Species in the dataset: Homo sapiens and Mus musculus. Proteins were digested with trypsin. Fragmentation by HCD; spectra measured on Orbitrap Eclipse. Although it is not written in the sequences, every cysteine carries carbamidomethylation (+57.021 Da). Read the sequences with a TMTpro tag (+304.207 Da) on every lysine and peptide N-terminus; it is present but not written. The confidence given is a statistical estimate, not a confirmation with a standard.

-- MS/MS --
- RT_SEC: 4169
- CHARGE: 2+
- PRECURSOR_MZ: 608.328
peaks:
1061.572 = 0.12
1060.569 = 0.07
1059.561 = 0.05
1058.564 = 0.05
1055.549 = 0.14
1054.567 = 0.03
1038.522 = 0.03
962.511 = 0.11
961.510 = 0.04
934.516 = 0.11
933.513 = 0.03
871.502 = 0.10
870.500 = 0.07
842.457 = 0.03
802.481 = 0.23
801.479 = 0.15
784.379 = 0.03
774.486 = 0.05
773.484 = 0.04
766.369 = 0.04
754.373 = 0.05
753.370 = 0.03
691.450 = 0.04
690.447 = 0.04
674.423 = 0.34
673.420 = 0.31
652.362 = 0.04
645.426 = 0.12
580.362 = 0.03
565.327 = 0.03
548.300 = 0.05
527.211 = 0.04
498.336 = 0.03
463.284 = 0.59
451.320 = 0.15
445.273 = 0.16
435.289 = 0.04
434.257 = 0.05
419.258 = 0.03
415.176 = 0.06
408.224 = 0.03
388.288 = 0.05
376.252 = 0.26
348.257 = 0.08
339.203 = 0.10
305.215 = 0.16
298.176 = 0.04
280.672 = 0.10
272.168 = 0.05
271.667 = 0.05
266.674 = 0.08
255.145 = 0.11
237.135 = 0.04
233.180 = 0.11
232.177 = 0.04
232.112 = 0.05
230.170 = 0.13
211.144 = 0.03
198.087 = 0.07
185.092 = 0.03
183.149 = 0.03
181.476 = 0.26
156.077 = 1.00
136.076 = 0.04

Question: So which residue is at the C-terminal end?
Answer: Histidine [H].

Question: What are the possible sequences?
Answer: ASPLQCVH (confidence 99%)

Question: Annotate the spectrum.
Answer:
y1 +H 156.077
y2 +V 255.145
y3 +C 415.176
y6 +PLQ 753.370
b1 +A 376.252
b2 +S 463.284
b4 +PL 673.420
b5 +Q 801.479
b6 +C 961.510
b7 +V 1060.569
y2-H2O 237.135
b2-H2O 445.273
a1 348.257
a2 435.289
a4 645.426
a5 773.484
a6 933.513
int. PL-CO 183.149
int. SP 185.092
int. PL 211.144
int. SPL 298.176
int. PLQ 339.203
cleaved tag 305.215

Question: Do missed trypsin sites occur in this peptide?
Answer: It has none.

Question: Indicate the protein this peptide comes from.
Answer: Kinesin-like protein KIF21A (Kif21a, Q9QXL2, Mus musculus), residues 1332 to 1339.